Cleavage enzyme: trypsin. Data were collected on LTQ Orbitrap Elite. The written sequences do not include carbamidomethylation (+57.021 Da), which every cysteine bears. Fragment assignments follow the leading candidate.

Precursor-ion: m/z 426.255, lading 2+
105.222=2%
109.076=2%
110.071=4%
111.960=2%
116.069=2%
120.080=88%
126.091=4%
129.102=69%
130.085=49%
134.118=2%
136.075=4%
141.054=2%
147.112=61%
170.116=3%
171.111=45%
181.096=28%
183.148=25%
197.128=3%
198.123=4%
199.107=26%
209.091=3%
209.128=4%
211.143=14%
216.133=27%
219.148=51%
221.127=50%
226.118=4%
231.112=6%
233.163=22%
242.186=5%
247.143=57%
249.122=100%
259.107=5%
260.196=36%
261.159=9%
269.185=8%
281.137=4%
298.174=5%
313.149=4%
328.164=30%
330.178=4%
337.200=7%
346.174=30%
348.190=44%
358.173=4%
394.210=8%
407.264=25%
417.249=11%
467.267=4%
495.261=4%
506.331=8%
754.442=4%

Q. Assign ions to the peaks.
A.
mz,ion
147.112,y1 +K
260.196,y2 +L
407.264,y3 +F
506.331,y4 +V
754.442,y6 +TF
199.107,b2 +PT
346.174,b3 +F
129.102,y1-H2O
130.085,y1-NH3
242.186,y2-H2O
181.096,b2-H2O
328.164,b3-H2O
171.111,a2
417.249,precursor-H2O++
219.148,FV-CO internal
221.127,TF-CO internal
231.112,TF-H2O internal
233.163,FL-CO internal
247.143,FV internal
249.122,TF internal
261.159,FL internal
330.178,TFV-H2O internal
348.190,TFV internal
394.210,FVF internal
495.261,TFVF internal
120.080,immonium F

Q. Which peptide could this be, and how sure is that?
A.
1. PTFVFLK (prob. 99%)

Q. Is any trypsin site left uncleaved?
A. Count: 0.

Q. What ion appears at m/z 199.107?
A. The signal at m/z 199.107 is annotated b2: the first 2 residues (PT), charge 1+.

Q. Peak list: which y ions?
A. y1, y2, y3, y4 and y6.